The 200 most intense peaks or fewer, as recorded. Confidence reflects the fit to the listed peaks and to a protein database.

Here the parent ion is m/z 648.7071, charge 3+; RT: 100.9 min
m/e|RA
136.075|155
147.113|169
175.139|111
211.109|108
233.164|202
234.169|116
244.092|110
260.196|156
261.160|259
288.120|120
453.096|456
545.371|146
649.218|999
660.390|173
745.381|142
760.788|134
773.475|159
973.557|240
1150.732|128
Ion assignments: 147.113 -> y1, 233.164 -> a2, 244.092 -> internal ADG, 260.196 -> y2, 261.160 -> b2, 288.120 -> internal DTA, 545.371 -> y5, 660.390 -> y6, 745.381 -> b8, 773.475 -> y7, 973.557 -> y9
Best hit: FLVADGAAILAELDTALLK - 90%
Elemental formula: C90H150N20O27 | Monoisotopic mass: 1943.0979 Da | Bond coverage: 8 of 18 | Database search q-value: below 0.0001 | Protein match: TauD/TfdA-like domain-containing protein (PTTT1_LOCUS51460, A0A8J9X8D5) | Position in protein: 41-59 | Organism: Phaeodactylum tricornutum | Precursor neutral mass: 1943.099 Da | Order not fixed by the main ion series: F1-L2, V3-A8, A11-E12, T15-L17

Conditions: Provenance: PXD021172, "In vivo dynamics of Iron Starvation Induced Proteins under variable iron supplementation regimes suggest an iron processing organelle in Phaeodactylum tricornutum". organism=Phaeodactylum tricornutum. Recorded for this sample: material: cells. The protease here was trypsin. The peptides were measured on Q Exactive Plus.